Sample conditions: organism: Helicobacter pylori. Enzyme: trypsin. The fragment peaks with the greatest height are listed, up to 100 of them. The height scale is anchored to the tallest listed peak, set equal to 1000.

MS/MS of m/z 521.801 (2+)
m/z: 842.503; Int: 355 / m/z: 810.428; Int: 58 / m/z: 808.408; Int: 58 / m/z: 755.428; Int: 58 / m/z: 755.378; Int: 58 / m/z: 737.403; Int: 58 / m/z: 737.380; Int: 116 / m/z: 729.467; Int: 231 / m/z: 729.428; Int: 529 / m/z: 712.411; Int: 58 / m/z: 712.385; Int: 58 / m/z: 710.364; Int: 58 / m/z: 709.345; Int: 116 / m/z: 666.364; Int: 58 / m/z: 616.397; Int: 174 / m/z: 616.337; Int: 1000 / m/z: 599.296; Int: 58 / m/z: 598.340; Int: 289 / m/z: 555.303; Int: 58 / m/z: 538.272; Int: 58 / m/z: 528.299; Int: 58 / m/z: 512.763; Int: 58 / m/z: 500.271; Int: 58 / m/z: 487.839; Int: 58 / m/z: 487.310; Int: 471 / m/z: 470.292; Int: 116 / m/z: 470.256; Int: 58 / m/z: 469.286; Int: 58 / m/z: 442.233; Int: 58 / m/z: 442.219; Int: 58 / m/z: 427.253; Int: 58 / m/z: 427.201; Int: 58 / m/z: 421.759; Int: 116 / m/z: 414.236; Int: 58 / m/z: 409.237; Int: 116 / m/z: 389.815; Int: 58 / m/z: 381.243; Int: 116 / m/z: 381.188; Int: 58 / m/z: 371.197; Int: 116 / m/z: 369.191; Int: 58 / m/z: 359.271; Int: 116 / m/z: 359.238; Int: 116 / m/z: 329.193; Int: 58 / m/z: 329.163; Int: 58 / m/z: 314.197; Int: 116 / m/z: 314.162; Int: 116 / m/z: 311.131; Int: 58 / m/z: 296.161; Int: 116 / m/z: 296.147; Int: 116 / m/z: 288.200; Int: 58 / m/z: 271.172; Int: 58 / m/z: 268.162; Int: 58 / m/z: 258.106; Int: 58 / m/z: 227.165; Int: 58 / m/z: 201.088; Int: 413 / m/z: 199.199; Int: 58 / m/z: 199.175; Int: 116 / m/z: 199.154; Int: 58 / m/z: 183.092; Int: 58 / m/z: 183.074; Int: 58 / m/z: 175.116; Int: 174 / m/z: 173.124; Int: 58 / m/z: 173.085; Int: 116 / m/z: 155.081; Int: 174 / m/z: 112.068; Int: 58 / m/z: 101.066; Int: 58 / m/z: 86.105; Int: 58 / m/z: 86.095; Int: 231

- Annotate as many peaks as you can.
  [(86.10, "imm. L/I"), (175.12, "y(1)"), (183.07, "b(2)-H2O"), (201.09, "b(2)"), (258.11, "int. EQ"), (271.17, "y(2)-NH3"), (288.20, "y(2)"), (296.16, "b(3)-H2O"), (359.24, "y(3)"), (409.24, "b(4)-H2O"), (421.76, "y(7) 2+"), (427.25, "b(4)"), (469.29, "y(4)-H2O"), (598.34, "y(5)-H2O"), (616.34, "y(5)"), (712.41, "y(6)-NH3"), (729.43, "y(6)"), (737.38, "b(7)-H2O"), (842.50, "y(7)")]

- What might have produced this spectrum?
  EALIEQAIR (almost certain)

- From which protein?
  Putative peptidyl-prolyl cis-trans isomerase jhp_0161 (jhp_0161, Q9ZMQ7, Helicobacter pylori), residues 79 to 87.

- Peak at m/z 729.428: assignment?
  The peak at m/z 729.428 comes from y(6), that is, the last 6 residues (IEQAIR), charge 1+.